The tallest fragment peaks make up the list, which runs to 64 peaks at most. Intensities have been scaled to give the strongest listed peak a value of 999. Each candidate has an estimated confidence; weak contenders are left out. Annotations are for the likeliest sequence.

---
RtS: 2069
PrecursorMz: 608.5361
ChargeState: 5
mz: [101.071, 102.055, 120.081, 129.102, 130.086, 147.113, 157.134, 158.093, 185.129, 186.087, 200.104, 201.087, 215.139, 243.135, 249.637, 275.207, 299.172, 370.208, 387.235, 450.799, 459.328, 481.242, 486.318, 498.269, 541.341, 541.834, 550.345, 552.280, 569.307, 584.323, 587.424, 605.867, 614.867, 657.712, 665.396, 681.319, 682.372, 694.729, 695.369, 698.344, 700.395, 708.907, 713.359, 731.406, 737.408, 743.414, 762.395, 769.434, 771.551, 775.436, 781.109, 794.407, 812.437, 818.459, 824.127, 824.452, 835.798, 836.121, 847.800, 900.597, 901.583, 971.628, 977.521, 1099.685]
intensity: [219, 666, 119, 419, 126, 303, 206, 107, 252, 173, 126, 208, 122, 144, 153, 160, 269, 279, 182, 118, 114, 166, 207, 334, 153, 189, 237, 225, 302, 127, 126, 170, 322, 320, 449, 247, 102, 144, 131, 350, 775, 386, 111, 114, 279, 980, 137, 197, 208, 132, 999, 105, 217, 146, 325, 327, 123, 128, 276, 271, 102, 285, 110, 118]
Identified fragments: y1 147.113, y2 275.207, y4 459.328, y5 587.424, y7 771.551, y8 900.597, y8++ 450.799, y9 971.628, y9++ 486.318, y10 1099.685, y10++ 550.345, y11++ 614.867, y12++ 665.396, y13++ 708.907, y18+++ 657.712, y19+++ 700.395, y20+++ 743.414, y21+++ 781.109, y22+++ 824.127, y23+++ 847.800, b2 185.129, b3 299.172, b4 370.208, b5 498.269, b6 569.307, b7 698.344, b14++ 762.395, y1-H2O 129.102, y1-NH3 130.086, y10-H2O++ 541.341, y10-NH3++ 541.834, y11-H2O++ 605.867, b5-NH3 481.242, b6-NH3 552.280, b7-NH3 681.319, b8-NH3 794.407, a2 157.134, int(AN-CO) 158.093, int(AN) 186.087, int(AQ) 200.104, int(AE) 201.087, int(EL-CO) 215.139, int(EL) 243.135, imm(Q) 101.071, imm(E) 102.055
Rank 1: LANAQAELEQARLDVSTEQAEALKAIKK, 0.99
PTMs: none | Theoretical neutral mass: 3037.6408 Da | Bond coverage: 21 of 27 | Protein match: Efflux transporter, RND family, MFP subunit (Amuc_1939, B2UNN6) | Organism: Akkermansia muciniphila | Order taken from the database: L1-A2, A11-D14, A22-L23, A25-I26

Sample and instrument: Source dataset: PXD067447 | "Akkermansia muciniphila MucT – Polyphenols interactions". Organism(s): Akkermansia muciniphila ATCC BAA-835. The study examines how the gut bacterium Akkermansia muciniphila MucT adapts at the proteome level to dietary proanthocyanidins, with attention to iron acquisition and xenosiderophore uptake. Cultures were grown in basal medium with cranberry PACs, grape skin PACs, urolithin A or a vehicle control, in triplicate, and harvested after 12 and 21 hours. Conditions of this sample: strain: MucT (ATCC BAA-835); material: cells; medium: basal medium; treatment: vehicle control; time: 12 h. The peptides result from digestion with trypsin. Precursors were fragmented using HCD; instrument: Orbitrap Exploris 480.